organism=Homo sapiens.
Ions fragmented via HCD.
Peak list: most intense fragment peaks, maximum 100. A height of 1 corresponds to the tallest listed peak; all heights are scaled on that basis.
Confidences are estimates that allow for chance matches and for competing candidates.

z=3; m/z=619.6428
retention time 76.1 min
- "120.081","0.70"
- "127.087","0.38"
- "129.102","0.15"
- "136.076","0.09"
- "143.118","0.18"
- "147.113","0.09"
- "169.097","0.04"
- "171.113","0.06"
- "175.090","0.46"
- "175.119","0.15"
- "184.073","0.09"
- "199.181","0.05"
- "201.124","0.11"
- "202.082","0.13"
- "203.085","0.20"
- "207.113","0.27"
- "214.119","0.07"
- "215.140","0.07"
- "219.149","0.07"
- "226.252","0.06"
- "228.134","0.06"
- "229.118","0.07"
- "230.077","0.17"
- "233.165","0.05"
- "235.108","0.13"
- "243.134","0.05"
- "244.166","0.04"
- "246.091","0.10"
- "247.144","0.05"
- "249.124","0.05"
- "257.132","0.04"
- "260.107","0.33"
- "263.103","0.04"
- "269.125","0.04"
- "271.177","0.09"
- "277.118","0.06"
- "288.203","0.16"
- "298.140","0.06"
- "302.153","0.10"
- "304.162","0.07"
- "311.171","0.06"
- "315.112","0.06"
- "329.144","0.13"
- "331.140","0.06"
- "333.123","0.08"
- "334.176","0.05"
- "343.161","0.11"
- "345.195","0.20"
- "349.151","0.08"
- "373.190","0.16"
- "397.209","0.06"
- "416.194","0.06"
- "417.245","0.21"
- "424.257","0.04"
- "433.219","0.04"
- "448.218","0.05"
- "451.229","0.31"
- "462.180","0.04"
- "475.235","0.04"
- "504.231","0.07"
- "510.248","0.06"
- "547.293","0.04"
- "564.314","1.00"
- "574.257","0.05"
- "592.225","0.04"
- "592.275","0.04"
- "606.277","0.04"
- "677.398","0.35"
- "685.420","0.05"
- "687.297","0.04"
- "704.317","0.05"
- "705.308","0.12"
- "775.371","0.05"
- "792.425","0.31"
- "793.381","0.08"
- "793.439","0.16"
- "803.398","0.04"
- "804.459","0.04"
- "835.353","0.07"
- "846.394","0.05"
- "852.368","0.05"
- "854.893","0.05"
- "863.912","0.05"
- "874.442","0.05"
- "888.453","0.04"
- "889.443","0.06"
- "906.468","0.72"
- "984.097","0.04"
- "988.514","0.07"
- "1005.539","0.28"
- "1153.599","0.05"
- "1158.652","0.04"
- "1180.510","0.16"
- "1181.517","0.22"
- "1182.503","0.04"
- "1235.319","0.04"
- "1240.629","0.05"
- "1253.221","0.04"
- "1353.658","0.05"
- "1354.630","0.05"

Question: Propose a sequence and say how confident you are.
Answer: {"AMGIMNSFVNDIFERI": 0.99}

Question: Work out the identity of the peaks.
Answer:
120.081	immonium F
143.118	internal-GI-CO
171.113	internal-GI
175.090	a2
184.073	internal-NS-H2O
201.124	internal-DI-CO
202.082	internal-NS
203.085	b2
207.113	internal-SF-CO
214.119	internal-VN
219.149	internal-FV-CO
229.118	internal-DI
230.077	internal-ND
235.108	internal-SF
246.091	internal-MN
247.144	internal-FV
249.124	internal-FE-CO
260.107	b3
271.177	y2-NH3
277.118	internal-FE
288.203	y2
302.153	internal-MGI
315.112	internal-MNS-H2O
329.144	internal-VND
331.140	internal-NSF-H2O
333.123	internal-MNS
334.176	internal-SFV
343.161	internal-NDI
345.195	a4
349.151	internal-NSF
373.190	b4
416.194	internal-GIMN
417.245	y3
433.219	internal-FER
448.218	internal-NSFV
504.231	b5
547.293	y4-NH3
564.314	y4
677.398	y5
687.297	b7-H2O
705.308	b7
792.425	y6
835.353	b8-NH3
852.368	b8
854.893	b15-NH3^2
888.453	y7-H2O
889.443	y7-NH3
906.468	y7
988.514	y8-NH3
1005.539	y8
1180.510	b11
1181.517	b11 iso1

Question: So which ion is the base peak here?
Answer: Peak at m/z 564.314, assigned y4: the last 4 residues (FERI), charge 1+.

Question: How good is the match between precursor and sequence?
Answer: The mass error is +5.6 ppm, as the calculated m/z is 619.6393.

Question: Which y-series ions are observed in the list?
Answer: y2, y3, y4, y5, y6, y7 and y8.